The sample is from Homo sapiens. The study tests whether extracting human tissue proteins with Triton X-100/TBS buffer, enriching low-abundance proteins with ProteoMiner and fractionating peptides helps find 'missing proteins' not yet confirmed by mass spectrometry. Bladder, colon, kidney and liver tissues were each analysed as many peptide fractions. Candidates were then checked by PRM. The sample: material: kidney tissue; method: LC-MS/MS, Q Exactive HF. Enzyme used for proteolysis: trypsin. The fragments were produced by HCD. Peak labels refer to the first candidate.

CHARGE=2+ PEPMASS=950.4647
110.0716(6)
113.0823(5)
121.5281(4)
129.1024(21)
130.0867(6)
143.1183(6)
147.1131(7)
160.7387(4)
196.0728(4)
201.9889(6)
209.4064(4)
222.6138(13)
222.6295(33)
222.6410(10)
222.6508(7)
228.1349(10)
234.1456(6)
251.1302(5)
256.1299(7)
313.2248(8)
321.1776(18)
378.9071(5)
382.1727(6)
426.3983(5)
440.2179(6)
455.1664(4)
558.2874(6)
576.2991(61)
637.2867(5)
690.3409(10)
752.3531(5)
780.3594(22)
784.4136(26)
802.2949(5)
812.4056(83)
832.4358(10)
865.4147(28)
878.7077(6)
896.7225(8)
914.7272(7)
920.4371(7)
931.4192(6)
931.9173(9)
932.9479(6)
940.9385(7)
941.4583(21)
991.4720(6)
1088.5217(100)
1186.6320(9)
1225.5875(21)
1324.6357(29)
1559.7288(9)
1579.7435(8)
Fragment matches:
| m/z | ion |
|---|---|
| 147.1131 | y1 +K |
| 234.1456 | y2 +S |
| 321.1776 | y3 +S |
| 576.2991 | y6 +PGT |
| 690.3409 | y7 +N |
| 920.4371 | y9 +TE |
| 991.4720 | y10 +A |
| 1088.5217 | y11 +P |
| 1225.5875 | y12 +H |
| 1559.7288 | y15 +GNY |
| 780.3594 | y15(2+) |
| 865.4147 | y17(2+) +GL |
| 228.1349 | b3 +GIG |
| 812.4056 | b8 |
| 1324.6357 | b13 |
| 1579.7435 | b16 +PGT |
| 129.1024 | y1-18 |
| 130.0867 | y1-17 |
| 558.2874 | y6-18 |
| 143.1183 | a2 |
| 784.4136 | a8 |
| 941.4583 | p-18(2+) |
| 256.1299 | internal-PGT |
| 110.0716 | Imm-H |
Putative peptide: GIGLGNYHPATENPGTSSK (confidence 99%)
Formula: C81H126N24O29
Calculated monoisotopic mass: 1898.9123 Da
Cleavages seen: 12 of 18
Protein match: Adenomatous polyposis coli protein (APC, P25054)
Neutral mass: 1898.915 Da
Order not fixed by the main ion series: G1-I2, G5-Y7, T11-E12, P14-T16